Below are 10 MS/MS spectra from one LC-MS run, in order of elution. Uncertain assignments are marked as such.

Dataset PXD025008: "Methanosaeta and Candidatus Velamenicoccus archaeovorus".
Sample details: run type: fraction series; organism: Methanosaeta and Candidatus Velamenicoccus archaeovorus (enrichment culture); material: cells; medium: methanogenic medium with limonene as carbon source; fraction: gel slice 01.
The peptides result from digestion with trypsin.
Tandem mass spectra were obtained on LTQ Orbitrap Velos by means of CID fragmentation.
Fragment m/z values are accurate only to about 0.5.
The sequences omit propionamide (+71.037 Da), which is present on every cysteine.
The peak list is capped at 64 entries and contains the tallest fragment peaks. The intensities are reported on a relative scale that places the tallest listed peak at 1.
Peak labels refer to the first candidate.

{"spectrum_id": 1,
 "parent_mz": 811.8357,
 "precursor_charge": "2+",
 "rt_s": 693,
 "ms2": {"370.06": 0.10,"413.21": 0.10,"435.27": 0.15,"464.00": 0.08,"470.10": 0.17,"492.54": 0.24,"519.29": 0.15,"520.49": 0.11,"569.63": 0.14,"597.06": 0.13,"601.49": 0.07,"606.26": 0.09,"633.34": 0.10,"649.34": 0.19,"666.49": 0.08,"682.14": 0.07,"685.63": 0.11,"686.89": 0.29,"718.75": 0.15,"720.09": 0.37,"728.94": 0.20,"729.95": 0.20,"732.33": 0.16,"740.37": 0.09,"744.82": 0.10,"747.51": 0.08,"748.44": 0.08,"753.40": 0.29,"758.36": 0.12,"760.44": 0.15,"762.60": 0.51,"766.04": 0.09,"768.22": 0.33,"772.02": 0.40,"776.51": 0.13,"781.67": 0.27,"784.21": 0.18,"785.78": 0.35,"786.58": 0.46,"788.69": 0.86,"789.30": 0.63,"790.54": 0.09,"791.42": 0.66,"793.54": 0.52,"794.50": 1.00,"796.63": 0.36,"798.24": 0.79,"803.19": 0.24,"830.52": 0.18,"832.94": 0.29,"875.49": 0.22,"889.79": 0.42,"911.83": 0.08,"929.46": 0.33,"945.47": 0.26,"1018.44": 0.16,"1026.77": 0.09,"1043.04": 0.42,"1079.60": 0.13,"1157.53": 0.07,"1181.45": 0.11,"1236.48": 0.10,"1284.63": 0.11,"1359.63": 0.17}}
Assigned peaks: none made
Proposed sequence: no peptide assigned
Observed mass: 1621.657 Da

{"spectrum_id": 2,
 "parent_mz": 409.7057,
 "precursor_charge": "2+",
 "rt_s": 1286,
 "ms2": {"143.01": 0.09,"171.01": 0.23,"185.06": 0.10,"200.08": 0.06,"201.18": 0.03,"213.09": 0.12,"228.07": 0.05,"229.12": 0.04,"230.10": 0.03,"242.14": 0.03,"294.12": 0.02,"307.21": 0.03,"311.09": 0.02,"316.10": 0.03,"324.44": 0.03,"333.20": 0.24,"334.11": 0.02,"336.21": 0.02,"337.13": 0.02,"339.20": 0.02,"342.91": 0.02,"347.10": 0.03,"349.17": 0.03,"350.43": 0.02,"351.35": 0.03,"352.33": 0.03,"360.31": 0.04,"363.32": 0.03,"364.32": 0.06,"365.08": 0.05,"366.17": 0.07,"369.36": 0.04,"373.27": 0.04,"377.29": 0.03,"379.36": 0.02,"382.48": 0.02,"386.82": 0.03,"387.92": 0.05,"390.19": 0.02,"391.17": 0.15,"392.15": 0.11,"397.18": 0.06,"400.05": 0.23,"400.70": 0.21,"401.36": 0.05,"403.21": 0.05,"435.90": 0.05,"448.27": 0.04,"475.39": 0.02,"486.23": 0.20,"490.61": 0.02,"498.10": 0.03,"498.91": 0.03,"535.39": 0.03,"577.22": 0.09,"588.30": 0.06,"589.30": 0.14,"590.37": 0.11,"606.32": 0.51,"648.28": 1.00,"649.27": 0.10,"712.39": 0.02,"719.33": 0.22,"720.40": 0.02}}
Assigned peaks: none made
Proposed sequence: no reliable match
Observed mass: 817.397 Da

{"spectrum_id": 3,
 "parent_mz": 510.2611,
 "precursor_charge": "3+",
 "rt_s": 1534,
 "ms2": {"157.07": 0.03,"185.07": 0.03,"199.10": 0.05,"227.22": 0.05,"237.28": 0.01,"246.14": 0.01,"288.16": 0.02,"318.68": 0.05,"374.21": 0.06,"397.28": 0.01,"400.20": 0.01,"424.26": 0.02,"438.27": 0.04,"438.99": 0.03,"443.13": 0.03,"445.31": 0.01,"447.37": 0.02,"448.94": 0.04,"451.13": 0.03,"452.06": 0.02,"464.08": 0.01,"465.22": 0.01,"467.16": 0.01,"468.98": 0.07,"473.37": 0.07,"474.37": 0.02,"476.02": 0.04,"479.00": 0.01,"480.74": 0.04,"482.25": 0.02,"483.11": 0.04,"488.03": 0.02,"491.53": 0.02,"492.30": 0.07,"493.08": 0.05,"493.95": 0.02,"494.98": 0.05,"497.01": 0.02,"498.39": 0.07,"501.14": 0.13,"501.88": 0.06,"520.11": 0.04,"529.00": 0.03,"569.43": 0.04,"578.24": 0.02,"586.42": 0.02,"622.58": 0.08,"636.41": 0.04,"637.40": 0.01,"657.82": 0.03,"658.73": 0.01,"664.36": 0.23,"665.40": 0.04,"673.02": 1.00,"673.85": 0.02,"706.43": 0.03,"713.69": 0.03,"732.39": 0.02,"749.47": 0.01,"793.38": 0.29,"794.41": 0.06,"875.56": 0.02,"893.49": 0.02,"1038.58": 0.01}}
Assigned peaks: 185.07 b2+, 374.21 y3+, 473.37 y4+, 474.37 y4+ isotope, 529.00 b10++, 586.42 b6+, 622.58 y11++, 636.41 y5+, 637.40 y5+ isotope, 673.02 y12++, 875.56 b9-H2O+
Proposed sequence: AITGDKGSYYVQAR (confidence 90%)
Modified residues: none; Formula: C67H105N19O22; Monoisotopic mass: 1527.7682 Da; Observed mass: 1527.761 Da

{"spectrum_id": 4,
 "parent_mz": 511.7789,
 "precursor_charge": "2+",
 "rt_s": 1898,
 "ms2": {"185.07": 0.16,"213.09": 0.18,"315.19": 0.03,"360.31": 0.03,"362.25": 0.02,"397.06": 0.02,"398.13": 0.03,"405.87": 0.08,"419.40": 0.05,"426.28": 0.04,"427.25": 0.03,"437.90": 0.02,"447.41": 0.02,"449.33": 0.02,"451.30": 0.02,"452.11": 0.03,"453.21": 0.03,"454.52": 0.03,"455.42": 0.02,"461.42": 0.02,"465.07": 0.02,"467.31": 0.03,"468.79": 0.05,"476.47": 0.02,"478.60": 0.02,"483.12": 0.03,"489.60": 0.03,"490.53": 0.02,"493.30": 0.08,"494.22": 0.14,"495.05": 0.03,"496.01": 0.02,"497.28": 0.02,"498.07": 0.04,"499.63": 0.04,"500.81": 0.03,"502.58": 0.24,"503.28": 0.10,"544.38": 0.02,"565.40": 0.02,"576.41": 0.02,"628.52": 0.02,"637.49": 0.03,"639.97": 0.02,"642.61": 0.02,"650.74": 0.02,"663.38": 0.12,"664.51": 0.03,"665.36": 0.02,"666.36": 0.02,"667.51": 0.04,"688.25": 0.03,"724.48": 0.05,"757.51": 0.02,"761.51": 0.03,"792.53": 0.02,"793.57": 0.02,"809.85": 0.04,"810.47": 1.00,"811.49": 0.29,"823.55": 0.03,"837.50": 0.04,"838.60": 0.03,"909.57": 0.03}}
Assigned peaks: 185.07 a2+, 213.09 b2+, 360.31 b3+, 362.25 y3+, 447.41 b4+, 461.42 y4+, 502.58 p-H2O++, 576.41 y5+, 663.38 y6+, 664.51 y6+ isotope, 792.53 y7-H2O+, 810.47 y7+, 811.49 y7+ isotope, 909.57 y8+
Proposed sequence: IVFSDVNTK (confidence 95%)
Modified residues: none; Formula: C46H75N11O15; Monoisotopic mass: 1021.5444 Da; Observed mass: 1021.543 Da

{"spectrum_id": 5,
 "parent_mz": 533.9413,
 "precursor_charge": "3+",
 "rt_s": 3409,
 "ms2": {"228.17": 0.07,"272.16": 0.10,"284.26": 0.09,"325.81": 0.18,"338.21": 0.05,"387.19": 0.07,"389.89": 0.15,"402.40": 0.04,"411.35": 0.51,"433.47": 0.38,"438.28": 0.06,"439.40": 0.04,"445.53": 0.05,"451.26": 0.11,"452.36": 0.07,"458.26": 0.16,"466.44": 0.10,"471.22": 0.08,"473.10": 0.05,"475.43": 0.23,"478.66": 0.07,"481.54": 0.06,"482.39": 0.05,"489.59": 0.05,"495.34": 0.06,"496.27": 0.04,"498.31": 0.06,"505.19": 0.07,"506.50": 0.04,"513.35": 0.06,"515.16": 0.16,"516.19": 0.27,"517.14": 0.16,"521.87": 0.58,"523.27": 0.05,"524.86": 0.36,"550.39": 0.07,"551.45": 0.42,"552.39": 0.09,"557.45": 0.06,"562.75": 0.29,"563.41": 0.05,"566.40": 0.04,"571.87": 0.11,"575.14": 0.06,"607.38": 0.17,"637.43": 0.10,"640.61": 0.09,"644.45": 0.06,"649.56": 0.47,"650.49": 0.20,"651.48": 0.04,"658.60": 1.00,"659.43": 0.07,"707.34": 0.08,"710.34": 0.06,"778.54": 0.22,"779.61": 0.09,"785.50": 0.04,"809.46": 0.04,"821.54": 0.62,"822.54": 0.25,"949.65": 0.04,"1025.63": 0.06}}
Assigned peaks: none made
Proposed sequence: no confident match
Observed mass: 1598.802 Da

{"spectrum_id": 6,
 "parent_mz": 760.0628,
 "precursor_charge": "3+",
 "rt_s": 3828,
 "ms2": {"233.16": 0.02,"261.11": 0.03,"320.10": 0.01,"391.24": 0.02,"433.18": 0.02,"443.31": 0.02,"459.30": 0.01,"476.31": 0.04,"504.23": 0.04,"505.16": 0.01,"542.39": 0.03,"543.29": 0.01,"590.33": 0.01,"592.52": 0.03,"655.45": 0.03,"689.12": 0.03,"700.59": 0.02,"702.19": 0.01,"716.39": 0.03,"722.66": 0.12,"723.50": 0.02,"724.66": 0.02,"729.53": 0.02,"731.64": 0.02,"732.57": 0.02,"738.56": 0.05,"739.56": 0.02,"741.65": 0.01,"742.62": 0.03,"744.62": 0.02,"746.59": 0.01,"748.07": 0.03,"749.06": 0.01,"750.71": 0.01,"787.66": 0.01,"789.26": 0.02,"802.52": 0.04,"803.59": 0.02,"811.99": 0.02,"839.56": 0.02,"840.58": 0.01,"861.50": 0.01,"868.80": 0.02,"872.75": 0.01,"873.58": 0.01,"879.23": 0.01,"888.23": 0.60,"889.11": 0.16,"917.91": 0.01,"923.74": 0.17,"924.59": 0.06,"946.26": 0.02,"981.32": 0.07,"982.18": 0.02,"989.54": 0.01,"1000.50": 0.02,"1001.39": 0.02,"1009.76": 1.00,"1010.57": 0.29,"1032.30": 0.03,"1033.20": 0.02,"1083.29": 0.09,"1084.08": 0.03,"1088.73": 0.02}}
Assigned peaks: none made
Proposed sequence: no reliable match
Observed mass: 2277.167 Da

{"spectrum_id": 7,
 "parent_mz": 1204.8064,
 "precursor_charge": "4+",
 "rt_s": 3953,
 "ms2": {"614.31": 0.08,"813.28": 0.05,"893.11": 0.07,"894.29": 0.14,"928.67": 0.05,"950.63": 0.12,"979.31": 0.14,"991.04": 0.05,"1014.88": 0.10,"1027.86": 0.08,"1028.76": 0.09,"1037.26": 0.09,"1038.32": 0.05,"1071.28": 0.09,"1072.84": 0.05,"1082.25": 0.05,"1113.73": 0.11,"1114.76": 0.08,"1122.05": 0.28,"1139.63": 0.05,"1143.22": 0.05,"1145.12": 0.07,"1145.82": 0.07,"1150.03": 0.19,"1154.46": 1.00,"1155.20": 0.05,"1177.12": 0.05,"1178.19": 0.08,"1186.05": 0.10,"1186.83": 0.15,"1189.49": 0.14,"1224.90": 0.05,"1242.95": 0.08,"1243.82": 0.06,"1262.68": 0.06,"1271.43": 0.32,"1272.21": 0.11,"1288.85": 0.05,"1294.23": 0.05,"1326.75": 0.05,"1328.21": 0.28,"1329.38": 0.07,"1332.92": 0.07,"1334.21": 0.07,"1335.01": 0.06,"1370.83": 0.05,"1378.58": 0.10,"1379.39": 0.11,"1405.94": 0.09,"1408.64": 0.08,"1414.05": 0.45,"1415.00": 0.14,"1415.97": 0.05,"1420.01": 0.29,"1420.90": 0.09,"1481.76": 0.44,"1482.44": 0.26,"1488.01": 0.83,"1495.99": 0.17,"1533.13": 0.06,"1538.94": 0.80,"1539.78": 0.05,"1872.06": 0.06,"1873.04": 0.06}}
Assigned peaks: none made
Proposed sequence: no confident match
Observed mass: 4815.196 Da

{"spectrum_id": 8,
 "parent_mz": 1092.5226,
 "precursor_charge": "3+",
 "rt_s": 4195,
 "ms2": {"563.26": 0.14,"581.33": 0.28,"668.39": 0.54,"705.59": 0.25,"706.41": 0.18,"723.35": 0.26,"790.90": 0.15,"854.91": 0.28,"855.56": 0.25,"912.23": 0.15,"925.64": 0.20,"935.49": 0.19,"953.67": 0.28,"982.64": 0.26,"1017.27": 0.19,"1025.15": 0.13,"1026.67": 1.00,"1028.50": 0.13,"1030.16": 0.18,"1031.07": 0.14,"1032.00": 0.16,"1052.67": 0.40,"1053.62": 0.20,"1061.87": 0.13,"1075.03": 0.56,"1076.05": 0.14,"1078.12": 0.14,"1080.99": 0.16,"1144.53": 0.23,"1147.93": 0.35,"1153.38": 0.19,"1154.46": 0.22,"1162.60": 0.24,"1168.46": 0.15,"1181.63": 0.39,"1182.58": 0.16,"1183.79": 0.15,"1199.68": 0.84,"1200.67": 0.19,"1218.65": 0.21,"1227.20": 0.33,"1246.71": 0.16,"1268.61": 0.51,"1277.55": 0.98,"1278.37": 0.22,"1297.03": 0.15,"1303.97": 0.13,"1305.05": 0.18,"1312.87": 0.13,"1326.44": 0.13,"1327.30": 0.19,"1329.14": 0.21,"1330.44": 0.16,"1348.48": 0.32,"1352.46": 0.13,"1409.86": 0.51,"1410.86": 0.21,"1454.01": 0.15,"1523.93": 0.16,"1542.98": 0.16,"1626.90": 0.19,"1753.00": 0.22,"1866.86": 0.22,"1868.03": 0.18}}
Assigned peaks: none made
Proposed sequence: not identified
Observed mass: 3274.546 Da

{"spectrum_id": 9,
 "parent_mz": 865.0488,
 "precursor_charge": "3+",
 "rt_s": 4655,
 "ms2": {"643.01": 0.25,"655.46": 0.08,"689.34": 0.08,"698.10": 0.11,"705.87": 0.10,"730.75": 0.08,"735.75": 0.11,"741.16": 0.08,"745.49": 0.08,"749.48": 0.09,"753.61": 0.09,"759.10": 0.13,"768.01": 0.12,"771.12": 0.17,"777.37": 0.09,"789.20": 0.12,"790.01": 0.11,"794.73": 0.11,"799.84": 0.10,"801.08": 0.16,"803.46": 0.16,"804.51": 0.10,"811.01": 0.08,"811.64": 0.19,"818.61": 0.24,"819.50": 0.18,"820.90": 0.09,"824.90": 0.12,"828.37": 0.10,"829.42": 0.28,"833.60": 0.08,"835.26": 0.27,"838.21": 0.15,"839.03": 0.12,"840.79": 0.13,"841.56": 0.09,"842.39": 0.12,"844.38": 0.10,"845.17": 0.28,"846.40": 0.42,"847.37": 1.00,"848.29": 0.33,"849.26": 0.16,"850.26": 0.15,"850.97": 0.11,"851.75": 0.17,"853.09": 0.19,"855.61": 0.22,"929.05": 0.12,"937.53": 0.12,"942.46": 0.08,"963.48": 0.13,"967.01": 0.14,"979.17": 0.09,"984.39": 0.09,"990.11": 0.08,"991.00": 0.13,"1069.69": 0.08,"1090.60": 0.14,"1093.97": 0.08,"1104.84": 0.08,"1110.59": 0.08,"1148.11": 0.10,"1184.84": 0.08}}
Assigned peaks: none made
Proposed sequence: none found
Observed mass: 2592.125 Da

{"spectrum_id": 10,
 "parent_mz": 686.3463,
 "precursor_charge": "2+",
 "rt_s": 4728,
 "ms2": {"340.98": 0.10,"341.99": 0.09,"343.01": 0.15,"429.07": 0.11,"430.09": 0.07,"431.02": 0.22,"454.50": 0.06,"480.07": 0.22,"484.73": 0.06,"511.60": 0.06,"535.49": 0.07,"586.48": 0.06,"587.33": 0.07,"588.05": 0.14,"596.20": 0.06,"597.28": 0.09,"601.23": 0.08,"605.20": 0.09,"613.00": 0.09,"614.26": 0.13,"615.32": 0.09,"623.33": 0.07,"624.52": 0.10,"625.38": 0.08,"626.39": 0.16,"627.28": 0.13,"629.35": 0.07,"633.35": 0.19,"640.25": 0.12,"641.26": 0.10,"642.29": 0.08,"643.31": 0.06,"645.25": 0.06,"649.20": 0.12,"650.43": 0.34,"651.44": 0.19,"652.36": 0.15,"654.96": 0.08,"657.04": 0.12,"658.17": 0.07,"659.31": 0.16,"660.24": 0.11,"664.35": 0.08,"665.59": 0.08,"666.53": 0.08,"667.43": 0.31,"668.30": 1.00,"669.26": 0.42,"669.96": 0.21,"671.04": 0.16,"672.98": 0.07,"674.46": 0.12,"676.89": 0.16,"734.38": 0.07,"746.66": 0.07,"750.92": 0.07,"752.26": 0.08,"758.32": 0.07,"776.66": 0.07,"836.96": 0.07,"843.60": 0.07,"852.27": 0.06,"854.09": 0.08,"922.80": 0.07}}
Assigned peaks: none made
Proposed sequence: unknown
Observed mass: 1370.678 Da